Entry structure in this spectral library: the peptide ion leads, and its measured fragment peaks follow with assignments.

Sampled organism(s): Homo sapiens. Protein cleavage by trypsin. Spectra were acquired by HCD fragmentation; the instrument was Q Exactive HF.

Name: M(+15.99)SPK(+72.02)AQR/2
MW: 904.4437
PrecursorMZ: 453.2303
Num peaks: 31
207.081 285 a2
211.685 24
213.527 85
235.076 187 b2
270.181 40 int. PK(+72.02)-CO
284.037 25
286.152 26 y2-NH3
298.177 55 int. PK(+72.02)
303.178 61 y2
336.196 616 y5++
367.200 41
370.707 197 y6-H2O++
374.216 336 y3
375.214 32
384.735 44
395.191 36
400.803 28
412.225 68
420.757 26
421.229 51 precursor-CH4SO++
432.578 165
462.280 29
476.280 45
574.329 271 y4
575.325 87
584.318 37
584.610 32
654.366 52
671.385 999 y5
758.416 79 y6
768.403 130
Match probability: 0.90